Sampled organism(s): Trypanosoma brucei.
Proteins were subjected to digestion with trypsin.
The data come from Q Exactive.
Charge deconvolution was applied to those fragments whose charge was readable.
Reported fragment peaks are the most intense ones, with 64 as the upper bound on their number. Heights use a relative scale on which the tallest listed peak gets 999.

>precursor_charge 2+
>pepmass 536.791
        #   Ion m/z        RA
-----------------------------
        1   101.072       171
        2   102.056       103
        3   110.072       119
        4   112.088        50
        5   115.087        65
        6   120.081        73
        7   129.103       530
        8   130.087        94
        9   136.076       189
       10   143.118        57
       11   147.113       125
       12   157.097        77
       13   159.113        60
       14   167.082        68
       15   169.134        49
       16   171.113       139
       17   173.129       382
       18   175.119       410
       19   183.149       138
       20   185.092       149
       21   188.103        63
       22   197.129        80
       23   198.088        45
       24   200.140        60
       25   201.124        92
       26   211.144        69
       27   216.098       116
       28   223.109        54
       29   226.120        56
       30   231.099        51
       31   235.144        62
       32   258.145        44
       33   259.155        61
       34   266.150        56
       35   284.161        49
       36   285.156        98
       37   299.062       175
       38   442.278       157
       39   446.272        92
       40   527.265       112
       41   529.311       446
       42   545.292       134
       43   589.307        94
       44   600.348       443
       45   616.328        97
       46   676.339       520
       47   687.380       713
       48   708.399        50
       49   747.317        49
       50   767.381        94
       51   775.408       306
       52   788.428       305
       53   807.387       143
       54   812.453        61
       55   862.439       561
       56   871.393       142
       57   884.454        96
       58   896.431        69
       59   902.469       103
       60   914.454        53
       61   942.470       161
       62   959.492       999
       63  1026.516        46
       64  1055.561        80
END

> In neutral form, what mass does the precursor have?
1071.567 Da [(m/z − 1.00728) × 2].

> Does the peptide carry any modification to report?
No, nothing to report.

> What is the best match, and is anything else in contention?
LGNTSASGPLR
Posterior probability: 0.99

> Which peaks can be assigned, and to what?
175.119 y1 | 442.278 y4 | 529.311 y5 | 600.348 y6 | 687.380 y7 | 788.428 y8 | 902.469 y9 | 959.492 y10 | 171.113 b2 | 285.156 b3 | 884.454 y9-H2O | 942.470 y10-NH3 | 143.118 a2 | 183.149 internal-PL-CO | 188.103 internal-NT-CO | 198.088 internal-NT-H2O | 211.144 internal-PL | 216.098 internal-NT | 112.088 imm(R-NH3)

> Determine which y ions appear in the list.
y1, y4, y5, y6, y7, y8, y9 and y10.